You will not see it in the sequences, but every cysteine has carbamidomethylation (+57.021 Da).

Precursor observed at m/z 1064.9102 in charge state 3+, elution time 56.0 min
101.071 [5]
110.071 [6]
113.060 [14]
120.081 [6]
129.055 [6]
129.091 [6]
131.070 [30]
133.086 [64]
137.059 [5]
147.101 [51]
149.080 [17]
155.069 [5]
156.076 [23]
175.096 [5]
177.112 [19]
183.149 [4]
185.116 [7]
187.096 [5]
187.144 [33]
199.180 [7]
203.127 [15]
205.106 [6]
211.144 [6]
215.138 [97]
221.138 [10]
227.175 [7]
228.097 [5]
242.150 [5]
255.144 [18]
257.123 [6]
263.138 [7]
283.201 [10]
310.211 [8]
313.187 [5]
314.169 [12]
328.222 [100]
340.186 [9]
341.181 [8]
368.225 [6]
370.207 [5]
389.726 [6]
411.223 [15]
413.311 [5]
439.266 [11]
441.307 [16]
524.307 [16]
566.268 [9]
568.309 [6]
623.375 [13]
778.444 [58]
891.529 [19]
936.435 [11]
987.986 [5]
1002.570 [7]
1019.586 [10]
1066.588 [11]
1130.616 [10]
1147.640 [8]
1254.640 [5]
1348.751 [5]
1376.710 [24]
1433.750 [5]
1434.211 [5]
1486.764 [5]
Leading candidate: TLILPFPSHPCIPSGVESLQQLPLEAIVH
Est. probability: 0.90
Modifications: only the fixed ones
Explained intensity: 63%
Cleavages seen: 13 of 28
Measured neutral mass: 3191.709 Da
Order taken from the database: T1-L2, P5-F6, P7-L19, P23-L24
Explained peaks:
156.08 y1+
255.14 y2+
368.23 y3+
439.27 y4+
568.31 y5+
778.44 y7+
389.73 y7++
891.53 y8+
1019.59 y9+
1147.64 y10+
1254.64 y23++
1376.71 y25++
215.14 b2+
328.22 b3+
441.31 b4+
1130.62 y10-NH3+
310.21 b3-H2O+
187.14 a2+
413.31 a4+
183.15 LP-CO internal
199.18 LI-CO internal
211.14 LP internal
227.18 LI internal
242.15 LQ internal
257.12 QQ internal
314.17 LEA internal
340.19 PLE internal
341.18 PSGV internal
370.21 LQQ internal
411.22 PLEA internal
524.31 PLEAI internal
566.27 PFPSH internal
623.38 PLEAIV internal
101.07 immonium Q
110.07 immonium H
120.08 immonium F

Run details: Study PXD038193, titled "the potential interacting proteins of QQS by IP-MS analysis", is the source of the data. Organism of origin: Arabidopsis thaliana. Enzyme: trypsin. MS/MS on LTQ, fragmentation by HCD.